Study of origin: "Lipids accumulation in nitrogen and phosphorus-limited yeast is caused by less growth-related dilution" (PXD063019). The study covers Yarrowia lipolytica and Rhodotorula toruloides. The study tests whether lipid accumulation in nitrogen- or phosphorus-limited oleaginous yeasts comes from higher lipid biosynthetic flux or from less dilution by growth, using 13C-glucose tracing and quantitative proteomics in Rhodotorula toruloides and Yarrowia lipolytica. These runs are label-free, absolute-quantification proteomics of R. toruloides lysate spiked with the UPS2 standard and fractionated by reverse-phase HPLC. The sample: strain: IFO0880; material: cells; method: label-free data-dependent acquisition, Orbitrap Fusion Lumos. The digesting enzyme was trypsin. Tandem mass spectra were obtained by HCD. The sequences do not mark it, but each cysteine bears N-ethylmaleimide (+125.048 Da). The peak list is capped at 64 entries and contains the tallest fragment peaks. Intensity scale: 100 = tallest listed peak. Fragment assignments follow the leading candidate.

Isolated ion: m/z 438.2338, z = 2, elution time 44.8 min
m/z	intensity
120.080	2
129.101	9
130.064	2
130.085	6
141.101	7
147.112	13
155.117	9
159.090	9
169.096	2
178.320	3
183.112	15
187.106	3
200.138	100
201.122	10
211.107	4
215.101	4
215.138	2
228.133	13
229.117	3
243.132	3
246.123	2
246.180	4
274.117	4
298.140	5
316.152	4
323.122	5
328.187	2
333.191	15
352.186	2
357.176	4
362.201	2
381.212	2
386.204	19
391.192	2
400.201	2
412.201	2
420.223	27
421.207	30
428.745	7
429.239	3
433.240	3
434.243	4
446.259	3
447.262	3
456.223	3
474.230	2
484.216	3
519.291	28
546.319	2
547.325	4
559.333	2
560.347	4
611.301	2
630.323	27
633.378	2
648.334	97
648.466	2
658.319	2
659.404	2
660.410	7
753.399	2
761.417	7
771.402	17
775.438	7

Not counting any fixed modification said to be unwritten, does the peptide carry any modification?
None.

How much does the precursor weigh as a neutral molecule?
874.453 Da, found by subtracting 1.00728 from the m/z and multiplying the difference by 2.

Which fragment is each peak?
* 147.112 = y1 +K
* 333.191 = y2 +W
* 420.223 = y3 +S
* 519.291 = y4 +V
* 648.334 = y5 +E
* 761.417 = y6 +I
* 381.212 = y6^2+
* 228.133 = b2 +NI
* 357.176 = b3 +E
* 129.101 = y1-H2O
* 130.085 = y1-NH3
* 630.323 = y5-H2O
* 211.107 = b2-NH3
* 200.138 = a2
* 169.096 = internal-VS-H2O
* 187.106 = internal-VS
* 201.122 = internal-EV-CO
* 215.138 = internal-IE-CO
* 229.117 = internal-EV
* 243.132 = internal-IE
* 246.123 = internal-SW-CO
* 274.117 = internal-SW
* 298.140 = internal-EVS-H2O
* 316.152 = internal-EVS
* 159.090 = immonium W

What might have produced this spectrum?
NIEVSWK
P(correct): 99%